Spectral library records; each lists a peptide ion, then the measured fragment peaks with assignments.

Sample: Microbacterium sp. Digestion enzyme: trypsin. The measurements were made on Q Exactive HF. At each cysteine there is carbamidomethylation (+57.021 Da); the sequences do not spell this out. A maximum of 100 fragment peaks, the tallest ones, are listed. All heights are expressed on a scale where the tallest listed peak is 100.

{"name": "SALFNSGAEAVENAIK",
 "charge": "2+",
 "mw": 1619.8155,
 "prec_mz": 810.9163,
 "masses": [120.0809,129.1026,130.0863,131.0818,136.0759,147.1129,157.1333,159.0763,175.1192,185.0930,185.1285,202.0818,227.1390,233.1641,256.1270,262.1181,272.1601,276.1672,288.2001,349.1509,391.2380,445.2795,574.3174,657.4095,744.4206,873.4580,1001.5263,1002.5319,1088.5614,1089.5569,1202.5973,1203.6038,1350.6637],
 "heights": [83,28,8,23,26,22,7,48,25,7,6,10,36,7,12,25,100,6,8,7,7,10,22,7,12,23,20,44,27,41,25,54,23],
 "ann": ["imm(F)","y1-H2O","y1-NH3","a2","","y1","int AL-CO","b2","","","int AL","int NS","","","","int FN","b3","","","int FNS","","y4","y5","","y7","y8","y10","","y11","","y12","",""]}
Confidence in the match: 99%

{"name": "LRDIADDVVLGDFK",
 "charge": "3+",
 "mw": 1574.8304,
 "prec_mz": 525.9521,
 "masses": [110.0715,120.0811,129.1025,130.0861,136.0754,143.0809,143.1175,147.1126,157.1332,169.0976,175.1188,183.1479,185.1285,185.1641,201.1227,226.1194,233.1649,286.1411,294.1817,466.2294,569.3419,579.3114,664.4814,678.3813,773.6054,799.3980,898.4620,997.5260,1145.8549],
 "heights": [8,100,54,23,10,6,6,26,9,6,22,7,6,10,9,5,41,8,36,17,6,24,6,22,6,69,20,8,6],
 "ann": ["","imm(F)","y1-H2O","y1-NH3","","","","y1","int IA-CO","","","","int IA","","","","","int LGD","y2","y4","b5","y5","","y6","","b7","b8","b9",""]}
Confidence in the match: 99%

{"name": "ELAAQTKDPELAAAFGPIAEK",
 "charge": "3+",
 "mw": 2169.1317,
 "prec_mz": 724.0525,
 "masses": [155.0811,157.1339,170.1181,183.1496,185.0934,185.1285,191.1184,197.1286,199.1077,200.1032,201.0875,211.1452,212.9313,213.0878,214.1192,215.1395,225.1237,227.1028,230.1145,230.1502,240.1716,243.1341,244.1326,256.1663,258.1453,268.1660,271.1411,276.1571,282.1819,296.1607,302.1499,311.2098,314.1713,339.2027,340.1872,342.1280,345.1785,347.1935,357.2159,367.1974,372.1905,384.2281,385.2100,387.2387,411.2257,415.2336,440.2521,441.2524,455.2184,456.2090,458.2764,468.2460,470.2269,482.2654,486.2702,495.2584,513.2755,526.2551,529.3130,544.2747,557.3288,571.2749,583.3133,596.2992,597.2978,614.3516,616.3266,654.3461,684.3607,686.3540,699.3378,755.3954,761.4205,770.3665,795.4050,812.4163,826.4426,832.4562,839.4274,841.4100,857.4380,866.4357,883.4540,903.4949,910.4708,936.4850,954.4919,974.5328,1025.5203,1065.5233,1083.5302,1087.6217,1096.5715,1136.5621,1154.5758,1196.6118,1313.7183,1314.6993,1428.7423,1429.7440],
 "heights": [9,9,5,26,2,17,8,24,9,12,8,8,2,5,7,94,13,26,5,9,8,44,7,7,10,21,7,13,8,35,6,5,28,14,16,10,5,42,2,20,5,5,9,8,13,6,3,6,8,5,8,8,5,3,11,6,5,7,3,10,44,8,7,8,11,100,7,6,6,6,3,9,89,5,5,5,5,65,22,10,17,3,8,65,3,3,17,42,10,30,31,10,3,5,6,6,9,10,5,5],
 "ann": ["int GP","int LA-CO","","int PI-CO","int DP-CO","int LA","","","int PE-CO","int AQ","int AE","int PI","","int DP","int AAA","a2","b2-H2O","int PE","int QT","int TK","","b2","","int LAA","y2-H2O","int GPI","int AAQ","y2","int PIA","b3-H2O","int FGP","","b3","int GPIA","int PEL","int DPE","int TKD","y3","a4","b4-H2O","int AAQT","int LAAQ","b4","","int PELA","int FGPI","","","","","","","int KDPE","int PELAA","","b5-H2O","","","","","y5","","","b6-H2O","","y6","","","","","","","y7","","","","","y8","b8-H2O","","b8","","","y9","","b9-H2O","b9","y10","","b10-H2O","b10","y11","","","","b11","y13","","y14","y14 M+1"]}
Confidence in the match: 99%